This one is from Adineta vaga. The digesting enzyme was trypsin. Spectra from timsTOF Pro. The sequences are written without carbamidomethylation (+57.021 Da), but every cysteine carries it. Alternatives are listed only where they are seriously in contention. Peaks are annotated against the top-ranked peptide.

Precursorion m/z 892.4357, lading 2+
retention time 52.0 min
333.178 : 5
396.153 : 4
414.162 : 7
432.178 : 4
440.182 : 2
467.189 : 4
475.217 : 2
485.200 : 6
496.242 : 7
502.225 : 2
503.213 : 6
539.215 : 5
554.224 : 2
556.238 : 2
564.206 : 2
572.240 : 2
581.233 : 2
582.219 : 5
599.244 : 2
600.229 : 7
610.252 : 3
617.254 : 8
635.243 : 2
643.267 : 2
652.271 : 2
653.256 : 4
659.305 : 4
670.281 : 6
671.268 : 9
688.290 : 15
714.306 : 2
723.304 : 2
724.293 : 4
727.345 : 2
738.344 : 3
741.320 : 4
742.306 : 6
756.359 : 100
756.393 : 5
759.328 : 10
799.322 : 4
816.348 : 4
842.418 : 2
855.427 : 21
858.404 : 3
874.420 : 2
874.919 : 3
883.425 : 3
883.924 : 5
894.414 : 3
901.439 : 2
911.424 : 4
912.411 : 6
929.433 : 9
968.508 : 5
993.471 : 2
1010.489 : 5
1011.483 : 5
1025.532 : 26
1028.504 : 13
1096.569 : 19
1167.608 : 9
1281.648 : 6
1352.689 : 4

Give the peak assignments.
  333.178 y3
  414.162 b5-H2O
  432.178 b5
  475.217 a6
  485.200 b6-H2O
  496.242 y4
  503.213 b6
  539.215 internal PYYD
  599.244 b7-H2O
  600.229 b7-NH3
  610.252 internal PYYDA
  617.254 b7
  659.305 y5
  670.281 b8-H2O
  671.268 b8-NH3
  688.290 b8
  738.344 y6-H2O
  741.320 b9-H2O
  742.306 b9-NH3
  756.359 y6
  759.328 b9
  799.322 b10-NH3
  816.348 b10
  855.427 y7
  883.425 precursor-H2O++
  883.924 precursor-NH3++
  901.439 a11
  911.424 b11-H2O
  912.411 b11-NH3
  929.433 b11
  968.508 y8
  1010.489 b12-H2O
  1011.483 b12-NH3
  1025.532 y9
  1028.504 b12
  1096.569 y10
  1167.608 y11
  1281.648 y12
  1352.689 y13

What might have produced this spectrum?
ADGSTANAAGLVPYYDAK
Probability: 0.99

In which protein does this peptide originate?
Uncharacterized protein (EDS130_LOCUS27060, A0A814YSF9, Adineta ricciae), residues 810 to 827 (shared; other genes: 9).

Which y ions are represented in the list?
y3, y4, y5, y6, y7, y8, y9, y10, y11, y12 and y13.